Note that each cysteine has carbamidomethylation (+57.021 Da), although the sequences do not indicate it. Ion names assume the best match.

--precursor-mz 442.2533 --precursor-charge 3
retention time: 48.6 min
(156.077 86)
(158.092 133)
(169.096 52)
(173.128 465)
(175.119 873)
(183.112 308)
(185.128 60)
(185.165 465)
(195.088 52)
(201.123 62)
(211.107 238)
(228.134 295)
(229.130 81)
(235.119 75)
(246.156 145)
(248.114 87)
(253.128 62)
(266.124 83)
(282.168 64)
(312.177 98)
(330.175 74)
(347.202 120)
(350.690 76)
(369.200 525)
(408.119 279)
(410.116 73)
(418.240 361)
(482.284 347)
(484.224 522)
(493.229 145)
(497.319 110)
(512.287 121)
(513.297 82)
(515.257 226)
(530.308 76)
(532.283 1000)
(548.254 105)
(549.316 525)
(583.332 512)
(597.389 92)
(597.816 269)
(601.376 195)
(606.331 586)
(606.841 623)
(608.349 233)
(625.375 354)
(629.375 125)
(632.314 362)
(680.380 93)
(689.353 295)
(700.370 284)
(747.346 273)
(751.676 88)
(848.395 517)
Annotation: 532.283 is y5, 175.119 is y1, 606.331 is y11^2, 549.316 is y10^2, 418.240 is y4, 625.375 is b5, 228.134 is b2, 700.370 is y7, 597.816 is y11-NH3^2, 211.107 is b2-NH3, 608.349 is b5-NH3, 515.257 is y5-NH3, 246.156 is y2, 158.092 is y1-NH3, 347.202 is y3, 497.319 is b4, 229.130 is y2-NH3, 350.690 is y7^2, 330.175 is y3-NH3, 169.096 is internal PA
Potential peptides:
  LNLRQPANATAR	almost certain
Modified residues: none | Calculated mass: 1323.7371 Da | Precursor error: +0.7 ppm | Intensity explained: 45% | Cleavages seen: 9 of 11 | Species: Pseudomonas aeruginosa

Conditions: The material is from Pseudomonas aeruginosa PAO1. The sample: material: cells; medium: M9 minimal medium; time: 16 h (mid-log phase). Proteolysis was carried out with trypsin. Which instrument? Q Exactive.